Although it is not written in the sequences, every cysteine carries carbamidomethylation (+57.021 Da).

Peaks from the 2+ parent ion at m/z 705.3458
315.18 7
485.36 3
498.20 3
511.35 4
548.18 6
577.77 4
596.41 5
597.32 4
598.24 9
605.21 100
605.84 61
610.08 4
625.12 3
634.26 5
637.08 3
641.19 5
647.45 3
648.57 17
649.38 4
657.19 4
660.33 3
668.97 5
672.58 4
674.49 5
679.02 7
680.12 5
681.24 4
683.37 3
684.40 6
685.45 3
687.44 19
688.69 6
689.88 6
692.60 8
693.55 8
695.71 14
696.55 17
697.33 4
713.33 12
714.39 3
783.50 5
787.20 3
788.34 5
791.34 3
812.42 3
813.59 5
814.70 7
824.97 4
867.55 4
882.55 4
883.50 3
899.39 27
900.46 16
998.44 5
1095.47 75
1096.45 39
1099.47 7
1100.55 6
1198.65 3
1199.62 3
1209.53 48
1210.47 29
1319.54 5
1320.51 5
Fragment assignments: y4 = 598.24; y5 +D = 713.33; y6 +W = 899.39; y7 +V = 998.44; y8 +P = 1095.47; y9 +N = 1209.53; y9 2+ = 605.21; b3 +TVN = 315.18; b5 +PV = 511.35; b7 +WD = 812.42; prec-H2O 2+ = 696.55; y5 13C = 714.39; y6 13C = 900.46; y8 13C = 1096.45; y9 13C = 1210.47
Likeliest peptide: TVNPVWDEFFR
Confidence in the match: very strong
Lower-ranked matches: none close
Modifications: none | Chemical formula: C67H92N16O18 | Mass error: -0.4 ppm | Bonds covered: 6 of 10 | Protein: C2 domain-containing protein (KP509_01G070400, A0A8T2VI06) | Species: Ceratopteris richardii | Precursor neutral mass: 1408.677 Da

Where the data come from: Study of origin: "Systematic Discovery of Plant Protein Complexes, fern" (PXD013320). The specimen is from Ceratopteris richardii. Sample conditions: run type: fraction series; material: frond extract; extract: native extract, size exclusion chromatography. The proteins were cleaved with trypsin. Which instrument? Orbitrap Fusion. The fragment scans are low resolution (about ±0.5 m/z).